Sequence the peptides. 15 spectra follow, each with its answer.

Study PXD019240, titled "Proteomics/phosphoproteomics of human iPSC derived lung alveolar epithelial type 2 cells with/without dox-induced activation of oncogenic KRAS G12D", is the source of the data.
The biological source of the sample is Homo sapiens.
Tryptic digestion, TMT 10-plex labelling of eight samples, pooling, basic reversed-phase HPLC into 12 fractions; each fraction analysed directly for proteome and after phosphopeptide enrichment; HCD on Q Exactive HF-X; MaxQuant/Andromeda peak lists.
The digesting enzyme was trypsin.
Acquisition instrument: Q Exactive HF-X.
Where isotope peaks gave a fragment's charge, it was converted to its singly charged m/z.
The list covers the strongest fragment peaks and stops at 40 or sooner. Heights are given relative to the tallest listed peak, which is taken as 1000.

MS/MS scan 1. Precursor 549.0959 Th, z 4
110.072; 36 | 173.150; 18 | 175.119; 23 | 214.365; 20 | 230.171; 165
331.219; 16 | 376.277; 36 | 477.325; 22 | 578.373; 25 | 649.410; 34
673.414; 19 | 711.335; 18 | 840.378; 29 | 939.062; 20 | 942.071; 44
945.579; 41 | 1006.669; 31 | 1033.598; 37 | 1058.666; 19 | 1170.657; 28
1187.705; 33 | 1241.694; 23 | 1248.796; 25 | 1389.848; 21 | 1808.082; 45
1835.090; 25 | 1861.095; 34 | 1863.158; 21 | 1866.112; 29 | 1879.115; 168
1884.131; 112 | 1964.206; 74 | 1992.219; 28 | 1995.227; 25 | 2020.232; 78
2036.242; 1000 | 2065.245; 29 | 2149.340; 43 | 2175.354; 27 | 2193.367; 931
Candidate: [TMT6plex]-TQK[TMT6plex]ELEK[TMT6plex]ATTK[TMT6plex] 0.90
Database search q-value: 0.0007
Identified fragments: 230.171 -> cleaved tag, 331.219 -> b1, 376.277 -> y1, 477.325 -> y2, 578.373 -> y3, 649.410 -> y4, 945.579 -> b4, 1006.669 -> y5, 1058.666 -> b5, 1187.705 -> b6, 1248.796 -> y7, 1863.158 -> y10, 2193.367 -> precursor

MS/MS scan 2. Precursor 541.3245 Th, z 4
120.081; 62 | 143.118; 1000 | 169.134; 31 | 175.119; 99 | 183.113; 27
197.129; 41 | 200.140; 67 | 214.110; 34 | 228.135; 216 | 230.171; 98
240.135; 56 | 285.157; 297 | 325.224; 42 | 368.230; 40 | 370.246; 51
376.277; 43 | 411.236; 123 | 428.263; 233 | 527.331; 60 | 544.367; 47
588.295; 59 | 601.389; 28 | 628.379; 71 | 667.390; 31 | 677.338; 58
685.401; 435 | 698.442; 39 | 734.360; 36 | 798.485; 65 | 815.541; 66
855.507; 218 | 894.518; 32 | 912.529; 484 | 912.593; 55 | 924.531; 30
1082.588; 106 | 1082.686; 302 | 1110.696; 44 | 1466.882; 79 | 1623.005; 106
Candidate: [TMT6plex]-K[TMT6plex]VEPPTPQEPGPAK[TMT6plex] 0.90
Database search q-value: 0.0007
Identified fragments: 230.171 -> cleaved tag, 376.277 -> y1, 544.367 -> y3, 601.389 -> y4, 698.442 -> y5, 815.541 -> b3, 912.593 -> b4, 1110.696 -> b6

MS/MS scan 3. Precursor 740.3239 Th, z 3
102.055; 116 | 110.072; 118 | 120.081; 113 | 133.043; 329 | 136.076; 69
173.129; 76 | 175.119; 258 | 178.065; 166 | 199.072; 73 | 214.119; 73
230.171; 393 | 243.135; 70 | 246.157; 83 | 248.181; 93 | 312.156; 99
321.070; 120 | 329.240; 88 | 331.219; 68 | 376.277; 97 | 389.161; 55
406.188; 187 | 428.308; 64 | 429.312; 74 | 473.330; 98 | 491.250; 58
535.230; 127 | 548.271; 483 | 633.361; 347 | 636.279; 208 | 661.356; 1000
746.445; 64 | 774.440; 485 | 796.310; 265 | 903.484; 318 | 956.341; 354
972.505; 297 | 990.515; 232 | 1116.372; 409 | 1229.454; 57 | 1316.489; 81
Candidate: [TMT6plex]-TC[Carbamidomethyl]GLLESLC[Carbamidomethyl]C[Carbamidomethyl]C[Carbamidomethyl]TEC[Carbamidomethyl]AR 0.99
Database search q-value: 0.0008
Identified fragments: 102.055 -> imm E, 133.043 -> imm C(cam), 175.119 -> y1, 230.171 -> cleaved tag, 243.135 -> int LE, 246.157 -> y2, 321.070 -> int C[Carbamidomethyl]C[Carbamidomethyl], 331.219 -> b1, 389.161 -> y3-17, 406.188 -> y3, 491.250 -> b2, 535.230 -> y4, 548.271 -> b3, 633.361 -> a4, 636.279 -> y5, 661.356 -> b4, 746.445 -> a5, 774.440 -> b5, 796.310 -> y6, 903.484 -> b6, 956.341 -> y7, 972.505 -> b7-18, 990.515 -> b7, 1116.372 -> y8, 1229.454 -> y9, 1316.489 -> y10

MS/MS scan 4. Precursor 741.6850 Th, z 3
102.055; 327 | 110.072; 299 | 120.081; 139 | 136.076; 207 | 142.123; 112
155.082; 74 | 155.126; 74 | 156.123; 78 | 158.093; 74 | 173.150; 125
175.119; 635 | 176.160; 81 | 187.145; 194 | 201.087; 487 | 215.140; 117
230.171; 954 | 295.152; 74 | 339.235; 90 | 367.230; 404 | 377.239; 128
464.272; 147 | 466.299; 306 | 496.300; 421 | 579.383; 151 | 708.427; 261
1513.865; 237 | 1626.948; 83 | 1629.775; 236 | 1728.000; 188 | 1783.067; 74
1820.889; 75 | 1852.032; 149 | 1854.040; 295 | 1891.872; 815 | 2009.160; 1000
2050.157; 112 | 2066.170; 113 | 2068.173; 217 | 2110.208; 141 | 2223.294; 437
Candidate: [TMT6plex]-HVLEYNEERDDFDLEA 0.90
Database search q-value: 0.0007
Identified fragments: 102.055 -> imm E, 110.072 -> imm H, 120.081 -> imm F, 136.076 -> imm Y, 201.087 -> y2-18, 230.171 -> cleaved tag, 339.235 -> a1, 367.230 -> b1, 466.299 -> b2, 579.383 -> b3, 708.427 -> b4, 1629.775 -> b11, 1891.872 -> b13

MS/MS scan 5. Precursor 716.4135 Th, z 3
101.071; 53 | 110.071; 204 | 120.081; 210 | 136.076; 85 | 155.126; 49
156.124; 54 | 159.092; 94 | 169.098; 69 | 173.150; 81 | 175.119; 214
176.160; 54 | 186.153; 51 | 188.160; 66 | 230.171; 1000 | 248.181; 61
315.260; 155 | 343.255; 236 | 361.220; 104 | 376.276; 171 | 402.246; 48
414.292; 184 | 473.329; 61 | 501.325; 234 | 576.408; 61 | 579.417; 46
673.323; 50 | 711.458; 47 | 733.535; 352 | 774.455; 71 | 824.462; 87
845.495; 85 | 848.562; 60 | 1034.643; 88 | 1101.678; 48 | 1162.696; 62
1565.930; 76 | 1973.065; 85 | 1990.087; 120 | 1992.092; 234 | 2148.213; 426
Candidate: [TMT6plex]-LASPLNC[Carbamidomethyl]GAWDK[TMT6plex]K[TMT6plex] 0.99
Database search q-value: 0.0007
Identified fragments: 159.092 -> imm W, 230.171 -> cleaved tag, 315.260 -> a1, 343.255 -> b1, 376.276 -> y1, 414.292 -> b2, 473.329 -> a3, 501.325 -> b3, 711.458 -> b5, 733.535 -> y2, 848.562 -> y3, 1034.643 -> y4, 1162.696 -> y6

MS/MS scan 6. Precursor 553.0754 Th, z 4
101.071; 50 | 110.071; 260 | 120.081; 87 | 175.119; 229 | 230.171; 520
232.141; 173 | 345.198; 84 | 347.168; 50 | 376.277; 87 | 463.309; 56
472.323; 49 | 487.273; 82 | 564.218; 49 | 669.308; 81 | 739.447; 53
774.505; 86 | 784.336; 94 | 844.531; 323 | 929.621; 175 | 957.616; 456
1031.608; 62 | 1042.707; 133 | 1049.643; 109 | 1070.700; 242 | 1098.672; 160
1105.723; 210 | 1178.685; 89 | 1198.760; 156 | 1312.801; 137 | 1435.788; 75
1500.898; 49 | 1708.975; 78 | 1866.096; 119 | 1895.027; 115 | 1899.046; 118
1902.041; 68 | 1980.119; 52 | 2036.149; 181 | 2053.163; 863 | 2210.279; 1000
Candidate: [TMT6plex]-DLSFK[TMT6plex]EQELK[TMT6plex]ER 0.90
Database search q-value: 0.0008
Identified fragments: 101.071 -> imm Q, 120.081 -> imm F, 175.119 -> y1, 230.171 -> cleaved tag, 345.198 -> b1, 774.505 -> y4, 1031.608 -> y6, 1049.643 -> b5, 1178.685 -> b6, 1435.788 -> b8

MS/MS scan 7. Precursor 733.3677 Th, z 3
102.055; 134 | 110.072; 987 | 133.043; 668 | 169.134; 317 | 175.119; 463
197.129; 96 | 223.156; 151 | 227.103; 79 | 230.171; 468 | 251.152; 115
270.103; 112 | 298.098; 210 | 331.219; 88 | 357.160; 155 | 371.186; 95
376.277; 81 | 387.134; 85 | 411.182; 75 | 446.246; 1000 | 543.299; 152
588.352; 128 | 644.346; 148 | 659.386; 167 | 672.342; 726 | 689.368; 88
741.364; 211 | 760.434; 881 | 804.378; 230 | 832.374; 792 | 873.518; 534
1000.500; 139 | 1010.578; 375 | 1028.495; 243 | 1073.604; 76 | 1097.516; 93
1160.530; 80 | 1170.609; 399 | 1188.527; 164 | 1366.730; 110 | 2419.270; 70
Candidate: [TMT6plex]-TDPEC[Carbamidomethyl]PVC[Carbamidomethyl]HITATQAIR 0.99
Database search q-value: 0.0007
Identified fragments: 102.055 -> imm E, 110.072 -> imm H, 133.043 -> imm C(cam), 169.134 -> int PV-28, 175.119 -> y1, 197.129 -> int PV, 223.156 -> int HI-28, 227.103 -> int PE, 230.171 -> cleaved tag, 251.152 -> int HI, 270.103 -> int C[Carbamidomethyl]H-28, 298.098 -> int C[Carbamidomethyl]H, 331.219 -> b1, 357.160 -> int C[Carbamidomethyl]PV, 387.134 -> int PEC[Carbamidomethyl], 411.182 -> int C[Carbamidomethyl]HI, 446.246 -> b2, 543.299 -> b3, 588.352 -> y5, 644.346 -> a4, 659.386 -> y6, 672.342 -> b4, 760.434 -> y7, 804.378 -> a5, 832.374 -> b5, 873.518 -> y8, 1000.500 -> a7, 1010.578 -> y9, 1028.495 -> b7, 1160.530 -> a8, 1170.609 -> y10, 1188.527 -> b8, 1366.730 -> y12

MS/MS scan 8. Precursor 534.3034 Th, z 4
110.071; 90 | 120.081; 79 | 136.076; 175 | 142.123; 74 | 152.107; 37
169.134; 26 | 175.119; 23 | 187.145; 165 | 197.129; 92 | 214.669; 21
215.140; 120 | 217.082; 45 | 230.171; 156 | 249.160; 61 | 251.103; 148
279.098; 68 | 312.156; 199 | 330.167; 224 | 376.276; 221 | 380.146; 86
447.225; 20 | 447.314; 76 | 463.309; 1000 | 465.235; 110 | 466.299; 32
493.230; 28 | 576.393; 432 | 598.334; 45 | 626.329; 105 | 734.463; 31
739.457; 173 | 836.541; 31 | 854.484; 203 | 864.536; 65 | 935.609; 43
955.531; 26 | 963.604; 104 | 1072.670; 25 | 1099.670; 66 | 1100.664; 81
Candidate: [TMT6plex]-K[TMT6plex]NYVHFAATQVQNR 0.90
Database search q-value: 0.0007
Identified fragments: 110.071 -> imm H, 120.081 -> imm F, 136.076 -> imm Y, 175.119 -> y1, 230.171 -> cleaved tag, 836.541 -> a3, 864.536 -> b3, 935.609 -> a4, 963.604 -> b4, 1072.670 -> a5, 1100.664 -> b5

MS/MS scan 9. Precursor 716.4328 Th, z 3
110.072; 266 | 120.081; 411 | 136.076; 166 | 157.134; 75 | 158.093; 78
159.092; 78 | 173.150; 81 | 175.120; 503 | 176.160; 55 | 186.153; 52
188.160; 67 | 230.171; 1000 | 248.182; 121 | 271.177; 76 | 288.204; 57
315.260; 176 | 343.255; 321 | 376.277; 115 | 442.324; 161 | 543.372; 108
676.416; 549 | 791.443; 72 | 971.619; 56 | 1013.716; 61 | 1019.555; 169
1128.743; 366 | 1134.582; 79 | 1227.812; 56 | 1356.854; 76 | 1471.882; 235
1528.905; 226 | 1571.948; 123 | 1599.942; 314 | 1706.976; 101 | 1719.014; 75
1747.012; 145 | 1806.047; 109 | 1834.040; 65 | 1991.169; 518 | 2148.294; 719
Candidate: [TMT6plex]-LVTLK[TMT6plex]DVEDGAFLLR 0.99
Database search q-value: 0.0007
Identified fragments: 120.081 -> imm F, 158.093 -> y1-17, 175.120 -> y1, 230.171 -> cleaved tag, 271.177 -> y2-17, 288.204 -> y2, 315.260 -> a1, 343.255 -> b1, 442.324 -> b2, 543.372 -> b3, 676.416 -> y6, 791.443 -> y7, 1013.716 -> b5, 1019.555 -> y9, 1128.743 -> b6, 1134.582 -> y10, 1227.812 -> b7, 1356.854 -> b8, 1471.882 -> b9, 1528.905 -> b10, 1571.948 -> a11, 1599.942 -> b11, 1719.014 -> a12, 1747.012 -> b12

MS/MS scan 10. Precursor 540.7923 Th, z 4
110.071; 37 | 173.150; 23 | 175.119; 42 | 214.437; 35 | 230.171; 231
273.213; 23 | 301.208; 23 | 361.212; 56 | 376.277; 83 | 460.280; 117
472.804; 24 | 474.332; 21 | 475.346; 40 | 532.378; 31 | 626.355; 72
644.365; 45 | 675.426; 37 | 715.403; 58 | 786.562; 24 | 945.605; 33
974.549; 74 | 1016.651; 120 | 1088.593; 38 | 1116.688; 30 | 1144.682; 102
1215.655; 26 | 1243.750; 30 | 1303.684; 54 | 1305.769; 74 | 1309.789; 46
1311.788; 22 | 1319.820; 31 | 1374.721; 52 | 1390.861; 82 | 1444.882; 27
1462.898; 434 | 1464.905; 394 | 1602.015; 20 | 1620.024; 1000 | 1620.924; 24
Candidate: [TMT6plex]-MVPSAAASQNPESEK[TMT6plex]R 0.99
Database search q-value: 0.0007
Identified fragments: 175.119 -> y1, 230.171 -> cleaved tag, 361.212 -> b1, 460.280 -> b2, 532.378 -> y2, 626.355 -> b4-18, 644.365 -> b4, 715.403 -> b5, 974.549 -> y6, 1088.593 -> y7, 1303.684 -> y9, 1374.721 -> y10

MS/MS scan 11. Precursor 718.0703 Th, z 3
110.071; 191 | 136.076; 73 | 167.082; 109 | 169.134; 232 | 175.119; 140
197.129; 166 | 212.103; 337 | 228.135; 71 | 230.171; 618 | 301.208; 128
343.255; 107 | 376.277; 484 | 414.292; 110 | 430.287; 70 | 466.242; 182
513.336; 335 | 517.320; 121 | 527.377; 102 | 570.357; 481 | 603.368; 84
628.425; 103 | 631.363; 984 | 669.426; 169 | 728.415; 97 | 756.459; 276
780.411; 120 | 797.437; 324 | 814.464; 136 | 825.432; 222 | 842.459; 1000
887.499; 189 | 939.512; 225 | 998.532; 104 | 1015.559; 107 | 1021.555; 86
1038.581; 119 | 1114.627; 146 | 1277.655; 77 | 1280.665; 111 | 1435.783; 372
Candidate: [TMT6plex]-ISSNPNPVVQMSVGHK[TMT6plex] 0.99
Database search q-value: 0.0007
Identified fragments: 110.071 -> imm H, 169.134 -> int PV-28, 197.129 -> int PV, 212.103 -> int NP, 228.135 -> int VQ, 230.171 -> cleaved tag, 343.255 -> b1, 376.277 -> y1, 430.287 -> b2, 513.336 -> y2, 517.320 -> b3, 570.357 -> y3, 603.368 -> a4, 631.363 -> b4, 669.426 -> y4, 728.415 -> b5, 756.459 -> y5, 814.464 -> a6, 825.432 -> b6-17, 842.459 -> b6, 887.499 -> y6, 939.512 -> b7, 998.532 -> y7-17, 1015.559 -> y7, 1021.555 -> b8-17, 1038.581 -> b8, 1114.627 -> y8

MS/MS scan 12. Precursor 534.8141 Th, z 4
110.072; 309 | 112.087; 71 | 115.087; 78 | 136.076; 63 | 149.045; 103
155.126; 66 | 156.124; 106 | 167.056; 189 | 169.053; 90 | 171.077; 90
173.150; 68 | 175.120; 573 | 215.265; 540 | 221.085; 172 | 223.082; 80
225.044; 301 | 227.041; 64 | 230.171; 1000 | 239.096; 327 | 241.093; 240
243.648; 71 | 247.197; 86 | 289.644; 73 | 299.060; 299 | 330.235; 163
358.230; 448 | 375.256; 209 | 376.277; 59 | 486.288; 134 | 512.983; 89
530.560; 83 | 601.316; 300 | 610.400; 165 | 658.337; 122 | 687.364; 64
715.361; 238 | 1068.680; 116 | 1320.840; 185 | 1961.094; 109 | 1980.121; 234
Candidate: [TMT6plex]-QQDGGTTGTTK[TMT6plex]K[TMT6plex]AR 0.99
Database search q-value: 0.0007
Identified fragments: 112.087 -> imm R-17, 175.120 -> y1, 230.171 -> cleaved tag, 330.235 -> a1, 358.230 -> b1, 486.288 -> b2, 530.560 -> precursor-17^4, 601.316 -> b3, 610.400 -> y7^2, 658.337 -> b4, 687.364 -> a5, 715.361 -> b5, 1320.840 -> y8

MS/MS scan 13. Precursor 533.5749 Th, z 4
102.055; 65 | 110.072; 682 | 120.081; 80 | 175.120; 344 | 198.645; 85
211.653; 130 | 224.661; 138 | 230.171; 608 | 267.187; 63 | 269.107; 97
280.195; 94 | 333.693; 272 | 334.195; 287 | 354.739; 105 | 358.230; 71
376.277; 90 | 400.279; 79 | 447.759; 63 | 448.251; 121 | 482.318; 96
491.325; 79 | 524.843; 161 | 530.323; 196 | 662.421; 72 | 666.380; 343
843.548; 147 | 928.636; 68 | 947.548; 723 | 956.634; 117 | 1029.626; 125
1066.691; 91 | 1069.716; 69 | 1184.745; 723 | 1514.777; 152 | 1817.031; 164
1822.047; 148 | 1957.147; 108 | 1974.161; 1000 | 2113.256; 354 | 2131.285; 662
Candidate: [TMT6plex]-QK[TMT6plex]QLLDMHFK[TMT6plex]R 0.99
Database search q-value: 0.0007
Identified fragments: 110.072 -> imm H, 120.081 -> imm F, 175.120 -> y1, 230.171 -> cleaved tag, 358.230 -> b1, 662.421 -> y3-17, 843.548 -> b3, 928.636 -> a4, 947.548 -> y5, 956.634 -> b4, 1069.716 -> b5, 1184.745 -> b6, 2131.285 -> precursor

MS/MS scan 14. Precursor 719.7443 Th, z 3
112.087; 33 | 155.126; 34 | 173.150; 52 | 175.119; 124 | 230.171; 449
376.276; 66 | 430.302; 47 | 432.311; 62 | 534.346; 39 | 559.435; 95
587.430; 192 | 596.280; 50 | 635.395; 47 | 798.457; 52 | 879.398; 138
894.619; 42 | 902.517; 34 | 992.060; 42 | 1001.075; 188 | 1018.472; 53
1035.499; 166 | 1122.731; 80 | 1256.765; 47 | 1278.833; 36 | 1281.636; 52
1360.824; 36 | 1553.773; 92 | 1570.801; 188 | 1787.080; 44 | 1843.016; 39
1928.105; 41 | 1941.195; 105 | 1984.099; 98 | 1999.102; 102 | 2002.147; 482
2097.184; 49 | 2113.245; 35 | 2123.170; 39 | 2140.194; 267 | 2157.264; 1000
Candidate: [TMT6plex]-K[TMT6plex]PPLLDRPGEGSYNR 0.90
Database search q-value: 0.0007
Identified fragments: 112.087 -> imm R-17, 175.119 -> y1, 230.171 -> cleaved tag, 559.435 -> a1, 587.430 -> b1, 596.280 -> y5, 879.398 -> y8, 894.619 -> b4, 992.060 -> b14^2, 1018.472 -> y9-17, 1035.499 -> y9, 1122.731 -> b6, 1278.833 -> b7, 1553.773 -> y14-17, 1570.801 -> y14

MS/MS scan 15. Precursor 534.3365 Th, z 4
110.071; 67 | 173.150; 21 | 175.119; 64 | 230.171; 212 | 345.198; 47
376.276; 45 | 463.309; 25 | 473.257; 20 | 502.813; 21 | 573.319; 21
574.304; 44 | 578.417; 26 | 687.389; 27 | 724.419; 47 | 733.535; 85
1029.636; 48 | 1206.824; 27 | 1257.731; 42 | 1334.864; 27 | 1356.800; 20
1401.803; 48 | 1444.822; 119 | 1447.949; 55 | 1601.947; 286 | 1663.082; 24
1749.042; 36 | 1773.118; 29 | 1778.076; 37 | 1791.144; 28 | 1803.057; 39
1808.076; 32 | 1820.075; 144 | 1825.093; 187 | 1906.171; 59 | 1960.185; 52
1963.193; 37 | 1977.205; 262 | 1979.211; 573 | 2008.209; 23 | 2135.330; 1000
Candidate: [TMT6plex]-DQTILEK[TMT6plex]DK[TMT6plex]K[TMT6plex] 0.90
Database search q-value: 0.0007
Identified fragments: 230.171 -> cleaved tag, 345.198 -> b1, 376.276 -> y1, 473.257 -> b2, 574.304 -> b3, 687.389 -> b4, 733.535 -> y2, 1334.864 -> y5, 1401.803 -> b8, 1447.949 -> y6, 1773.118 -> y9-17